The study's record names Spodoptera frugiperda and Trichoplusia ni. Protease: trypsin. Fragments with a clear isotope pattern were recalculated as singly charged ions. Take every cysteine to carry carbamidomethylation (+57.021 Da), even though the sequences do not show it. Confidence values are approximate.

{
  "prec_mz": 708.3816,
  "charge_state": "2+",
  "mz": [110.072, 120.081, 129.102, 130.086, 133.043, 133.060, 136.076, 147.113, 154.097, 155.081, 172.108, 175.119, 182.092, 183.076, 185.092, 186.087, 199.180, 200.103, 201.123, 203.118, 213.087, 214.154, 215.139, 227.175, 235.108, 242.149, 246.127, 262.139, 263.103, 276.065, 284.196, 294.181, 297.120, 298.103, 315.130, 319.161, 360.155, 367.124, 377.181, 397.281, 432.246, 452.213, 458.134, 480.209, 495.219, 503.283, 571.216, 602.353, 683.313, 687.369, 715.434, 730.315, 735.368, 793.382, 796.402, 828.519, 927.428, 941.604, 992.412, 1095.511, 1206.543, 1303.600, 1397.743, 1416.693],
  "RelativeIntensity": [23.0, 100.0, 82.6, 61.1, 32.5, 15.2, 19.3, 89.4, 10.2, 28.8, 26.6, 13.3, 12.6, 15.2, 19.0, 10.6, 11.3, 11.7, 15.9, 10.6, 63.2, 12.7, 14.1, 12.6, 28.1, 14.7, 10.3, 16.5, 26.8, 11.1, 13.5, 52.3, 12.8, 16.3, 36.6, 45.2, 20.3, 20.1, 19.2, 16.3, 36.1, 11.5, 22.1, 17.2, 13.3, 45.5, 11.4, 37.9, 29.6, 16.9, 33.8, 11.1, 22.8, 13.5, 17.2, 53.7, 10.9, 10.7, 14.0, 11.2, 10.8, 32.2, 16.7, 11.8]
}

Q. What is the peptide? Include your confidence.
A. QADCILIVALGDK
Probability correct: 99%

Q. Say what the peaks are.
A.
147.113: y1
262.139: y2
319.161: y3
432.246: y4
503.283: y5
602.353: y6
715.434: y7
828.519: y8
941.604: y9
200.103: b2
315.130: b3
129.102: y1-H2O
130.086: y1-NH3
182.092: b2-H2O
183.076: b2-NH3
297.120: b3-H2O
298.103: b3-NH3
458.134: b4-NH3
571.216: b5-NH3
683.313: b6-H2O
796.402: b7-H2O
172.108: a2
199.180: int(IL-CO)
227.175: int(IL)
242.149: int(ALG)
276.065: int(DC)
284.196: int(IVA)
397.281: int(LIVA)
133.043: imm(C(cam))

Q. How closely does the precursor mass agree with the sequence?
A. Taking 708.3818 as the calculated m/z, the error equals -0.2 ppm.